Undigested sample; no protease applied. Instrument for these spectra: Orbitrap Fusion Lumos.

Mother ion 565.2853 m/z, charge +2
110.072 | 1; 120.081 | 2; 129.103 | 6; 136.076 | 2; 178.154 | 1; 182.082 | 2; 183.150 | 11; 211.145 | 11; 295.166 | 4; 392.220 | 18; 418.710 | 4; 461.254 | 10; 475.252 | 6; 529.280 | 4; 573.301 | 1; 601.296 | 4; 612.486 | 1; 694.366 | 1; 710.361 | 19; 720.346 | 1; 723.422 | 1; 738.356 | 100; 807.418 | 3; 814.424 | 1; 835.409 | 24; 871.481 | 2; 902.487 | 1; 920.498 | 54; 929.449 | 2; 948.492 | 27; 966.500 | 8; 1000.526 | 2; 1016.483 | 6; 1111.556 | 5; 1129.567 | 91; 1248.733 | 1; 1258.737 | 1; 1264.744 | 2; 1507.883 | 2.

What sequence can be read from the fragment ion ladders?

Converting the precursor at m/z 565.2853 (2+) to neutral mass gives 1128.556 Da.

y series read C-terminus first; origin at water plus a proton (19.018):
y1 182.082: +163.064 = Y
y2 295.166: +113.084 = L/I
y3 392.220: +97.054 = P
y4 529.280: +137.060 = H
y6 814.424: +285.144 = tentatively E + R, or V + W, order unknown
y7 929.449: +115.025 = D
y8 1016.483: +87.034 = S
Between the last y ion and the whole peptide (MH+): 113.08 = L/I

b ions read from the N-terminal end; the starting point is a proton (1.007):
b(n) 601.296: +600.289 = a gap (residues unknown)
b(n) 738.356: +137.060 = H
b(n) 835.409: +97.053 = P
b(n) 948.492: +113.083 = L/I
MH+ minus water minus the last b ion: 163.06 = Y

So far the sequence reads LSD(285.144 Da)HPLY, with masses in place of the unread parts. L stands for leucine or isoleucine, which have the same mass.

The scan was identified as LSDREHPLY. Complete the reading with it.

RE accounts for the 285.144 gap (calc. 285.144).
Calculated mass 1128.556 Da; observed 1128.556 Da.

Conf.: 0.99
Peak labels: {"182.08": "y1", "295.17": "y2", "392.22": "y3", "529.28": "y4", "814.42": "y6", "929.45": "y7", "1016.48": "y8", "601.30": "b5", "738.36": "b6", "835.41": "b7", "948.49": "b8", "720.35": "b6-H2O", "573.30": "a5", "710.36": "a6", "807.42": "a7", "920.50": "a8", "1129.57": "precursor", "183.15": "int PL-CO", "211.15": "int PL", "110.07": "H immonium", "136.08": "Y immonium"}